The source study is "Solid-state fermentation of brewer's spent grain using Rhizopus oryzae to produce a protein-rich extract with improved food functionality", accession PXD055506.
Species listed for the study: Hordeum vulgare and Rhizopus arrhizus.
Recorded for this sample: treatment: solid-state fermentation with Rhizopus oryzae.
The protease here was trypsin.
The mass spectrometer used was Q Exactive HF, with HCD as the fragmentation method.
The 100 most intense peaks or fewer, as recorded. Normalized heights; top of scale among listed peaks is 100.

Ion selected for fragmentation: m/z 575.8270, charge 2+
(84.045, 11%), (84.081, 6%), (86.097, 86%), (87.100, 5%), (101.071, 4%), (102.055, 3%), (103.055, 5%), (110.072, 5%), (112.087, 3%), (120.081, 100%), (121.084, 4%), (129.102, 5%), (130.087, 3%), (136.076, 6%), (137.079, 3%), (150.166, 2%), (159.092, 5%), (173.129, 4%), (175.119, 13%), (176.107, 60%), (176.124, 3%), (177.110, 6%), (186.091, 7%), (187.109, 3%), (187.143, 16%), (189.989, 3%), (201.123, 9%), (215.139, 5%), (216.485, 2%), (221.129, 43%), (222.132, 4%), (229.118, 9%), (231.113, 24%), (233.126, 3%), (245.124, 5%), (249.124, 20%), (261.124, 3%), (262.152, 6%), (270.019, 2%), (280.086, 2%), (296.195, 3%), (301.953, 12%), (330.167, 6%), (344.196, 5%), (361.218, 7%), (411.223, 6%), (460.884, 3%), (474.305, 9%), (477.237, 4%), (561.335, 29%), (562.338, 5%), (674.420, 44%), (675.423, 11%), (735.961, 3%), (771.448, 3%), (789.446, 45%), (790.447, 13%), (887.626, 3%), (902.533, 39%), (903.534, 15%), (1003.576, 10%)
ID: FTLDLSLVSR [99%]
Mods: none | Chemical formula: C52H87N13O16 | Calculated monoisotopic mass: 1149.6394 Da | Precursor mass error: +0.1 ppm | Intensity explained: 77% | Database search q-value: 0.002 | Order not fixed by the main ion series: none
Annotated peaks: 86.097 is immonium L/I | 87.100 is immonium L/I isotope | 112.087 is immonium R-NH3 | 120.081 is immonium F | 121.084 is immonium F isotope | 173.129 is int(LS-CO) | 175.119 is y1 | 176.124 is y1 isotope | 187.109 is int(VS) | 187.143 is int(TL-CO) | 201.123 is int(LS) | 215.139 is int(TL) | 221.129 is a2 | 222.132 is a2 isotope | 229.118 is int(LD) | 231.113 is b2-H2O | 245.124 is y2-NH3 | 249.124 is b2 | 262.152 is y2 | 330.167 is int(TLD) | 344.196 is b3-H2O | 361.218 is y3 | 474.305 is y4 | 477.237 is b4 | 561.335 is y5 | 562.338 is y5 isotope | 674.420 is y6 | 675.423 is y6 isotope | 789.446 is y7 | 790.447 is y7 isotope | 902.533 is y8 | 903.534 is y8 isotope | 1003.576 is y9